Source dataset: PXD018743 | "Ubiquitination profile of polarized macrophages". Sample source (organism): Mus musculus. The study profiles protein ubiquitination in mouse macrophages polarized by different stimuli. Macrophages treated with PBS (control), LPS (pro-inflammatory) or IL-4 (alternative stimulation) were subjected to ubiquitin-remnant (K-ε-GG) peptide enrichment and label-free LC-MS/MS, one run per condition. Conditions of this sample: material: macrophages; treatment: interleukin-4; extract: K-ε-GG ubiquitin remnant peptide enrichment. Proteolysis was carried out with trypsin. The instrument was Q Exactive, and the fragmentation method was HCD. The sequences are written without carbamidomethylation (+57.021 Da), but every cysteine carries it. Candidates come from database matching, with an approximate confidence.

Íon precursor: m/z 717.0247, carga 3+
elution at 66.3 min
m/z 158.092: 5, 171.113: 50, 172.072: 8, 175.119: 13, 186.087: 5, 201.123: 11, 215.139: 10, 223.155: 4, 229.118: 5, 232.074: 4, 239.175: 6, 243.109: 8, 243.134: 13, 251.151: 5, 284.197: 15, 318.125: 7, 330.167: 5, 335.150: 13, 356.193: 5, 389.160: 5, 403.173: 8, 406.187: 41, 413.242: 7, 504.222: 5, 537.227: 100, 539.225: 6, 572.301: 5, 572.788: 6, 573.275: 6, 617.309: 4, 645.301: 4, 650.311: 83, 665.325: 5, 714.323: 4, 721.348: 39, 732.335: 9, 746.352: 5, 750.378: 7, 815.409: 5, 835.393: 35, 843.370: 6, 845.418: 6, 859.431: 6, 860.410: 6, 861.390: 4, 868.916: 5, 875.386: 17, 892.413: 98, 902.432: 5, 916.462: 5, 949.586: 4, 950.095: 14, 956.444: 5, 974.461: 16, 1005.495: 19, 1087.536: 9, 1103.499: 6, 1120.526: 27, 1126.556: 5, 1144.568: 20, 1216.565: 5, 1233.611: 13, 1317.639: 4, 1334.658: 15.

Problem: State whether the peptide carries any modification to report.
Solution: Yes, it bears a diglycine remnant of ubiquitin on K6.

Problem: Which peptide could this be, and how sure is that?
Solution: AVLECK(gg)TLDIGNALMACR
Assignment confidence: 0.99
Other possibilities: n/a

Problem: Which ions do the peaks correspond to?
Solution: y1-NH3 = 158.09; b2 = 171.11; GN internal = 172.07; y1 = 175.12; NA internal = 186.09; LD-CO internal = 201.12; TL internal = 215.14; LD internal = 229.12; AC internal = 232.07; GNA internal = 243.11; LE internal = 243.13; b3 = 284.20; y2-NH3 = 318.13; TLD internal = 330.17; y2 = 335.15; IGNA internal = 356.19; y3-NH3 = 389.16; CK(gg) internal = 403.17; y3 = 406.19; b4 = 413.24; CK(gg)T internal = 504.22; y4 = 537.23; K(gg)TLD internal = 572.30; b9²⁺ = 572.79; b5 = 573.28; y11²⁺ = 617.31; LECK(gg) internal = 645.30; y5 = 650.31; y6 = 721.35; b13²⁺ = 750.38; b6 = 815.41; y7 = 835.39; y14-NH3²⁺ = 860.41; y14²⁺ = 868.92; y8-NH3 = 875.39; y8 = 892.41; b7 = 916.46; y9 = 1005.50; y10-NH3 = 1103.50; y10 = 1120.53; b9-H2O = 1126.56; b9 = 1144.57; y11 = 1233.61; y12-NH3 = 1317.64; y12 = 1334.66

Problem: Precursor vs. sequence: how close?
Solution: The mass error is +1.5 ppm, as the calculated m/z is 717.0236.